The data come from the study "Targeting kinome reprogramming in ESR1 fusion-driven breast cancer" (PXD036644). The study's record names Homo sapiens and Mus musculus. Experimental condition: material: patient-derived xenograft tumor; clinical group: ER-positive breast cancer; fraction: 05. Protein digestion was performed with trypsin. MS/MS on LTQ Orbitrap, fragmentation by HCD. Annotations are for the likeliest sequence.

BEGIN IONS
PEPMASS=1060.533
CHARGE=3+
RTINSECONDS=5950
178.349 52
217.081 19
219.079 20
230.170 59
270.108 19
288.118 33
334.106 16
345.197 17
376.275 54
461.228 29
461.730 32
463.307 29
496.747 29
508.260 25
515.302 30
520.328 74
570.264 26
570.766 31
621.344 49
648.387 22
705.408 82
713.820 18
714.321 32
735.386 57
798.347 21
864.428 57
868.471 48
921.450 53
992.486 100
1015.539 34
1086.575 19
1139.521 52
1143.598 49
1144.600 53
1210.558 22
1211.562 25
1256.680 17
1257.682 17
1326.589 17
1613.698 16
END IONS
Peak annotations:
  992.486 b7
  705.408 y5
  520.328 y3
  230.170 tag ion
  864.428 b5
  735.386 b4
  376.275 y1
  921.450 b6
  1144.600 y9 iso1
  1139.521 b8
  1143.598 y9
  621.344 b3
  868.471 y6
  1015.539 y7
  288.118 internal-ADT
  463.307 y2
  508.260 b2
  1211.562 b9 iso1
  648.387 y4
  1210.558 b9
  219.079 internal-AM[+15.9949]
  270.108 internal-ADT-H2O
  1086.575 y8
  217.081 internal-DT
  345.197 b1
  1257.682 y10 iso1
  1256.680 y10
  334.106 internal-M[+15.9949]AD
Putative IDs: {"[+229.1629]-DYLNEGAM[+15.9949]ADTADLVVLGAFYGQGSK[+229.1629]": 0.99}
Calculated mass: 3178.5898 Da
Share of listed intensity explained: 77%
Backbone bonds with an ion: 19 of 25
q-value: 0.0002
Observed mass: 3178.577 Da